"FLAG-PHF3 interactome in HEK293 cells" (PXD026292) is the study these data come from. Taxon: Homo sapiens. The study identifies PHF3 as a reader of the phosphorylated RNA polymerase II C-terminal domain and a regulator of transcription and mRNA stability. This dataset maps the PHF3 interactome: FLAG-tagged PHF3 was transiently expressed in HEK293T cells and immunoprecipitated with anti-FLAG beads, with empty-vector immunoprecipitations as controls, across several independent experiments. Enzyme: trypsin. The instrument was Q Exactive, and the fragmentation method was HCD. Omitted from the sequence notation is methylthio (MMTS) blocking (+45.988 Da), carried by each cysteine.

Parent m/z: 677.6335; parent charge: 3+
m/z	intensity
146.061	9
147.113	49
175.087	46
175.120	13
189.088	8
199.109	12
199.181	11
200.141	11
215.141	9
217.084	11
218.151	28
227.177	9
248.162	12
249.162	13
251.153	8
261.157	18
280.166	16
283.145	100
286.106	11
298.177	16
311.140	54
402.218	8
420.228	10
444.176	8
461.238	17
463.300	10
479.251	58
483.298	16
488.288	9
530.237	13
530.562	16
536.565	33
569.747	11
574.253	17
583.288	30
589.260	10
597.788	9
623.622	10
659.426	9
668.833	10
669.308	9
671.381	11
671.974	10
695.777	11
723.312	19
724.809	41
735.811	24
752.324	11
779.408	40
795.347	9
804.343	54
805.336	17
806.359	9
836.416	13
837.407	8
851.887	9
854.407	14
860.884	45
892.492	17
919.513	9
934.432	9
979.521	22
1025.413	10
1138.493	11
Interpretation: YFLHDDRDDGVDYW(ox)AK - strong, 90%
PTMs: oxidation on W14
Elemental formula: C92H123N23O30
Theoretical neutral mass: 2029.8806 Da
Cleavages seen: 8 of 15
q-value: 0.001
Protein match: Bcl-2-associated transcription factor 1 (BCLAF1, Q9NYF8)
Position in protein: 846-861
Observed mass: 2029.879 Da
Order not fixed by the main ion series: Y1-F2, D5-D9, G10-D12
Fragment matches: 147.113 y1; 200.141 y2-H2O; 218.151 y2; 251.153 int LH; 283.145 a2; 311.140 b2; 420.228 y3; 536.565 y13^3; 583.288 y4; 724.809 b12^2; 735.811 y12^2; 804.343 y13^2; 851.887 y14-H2O^2; 854.407 y7; 860.884 y14^2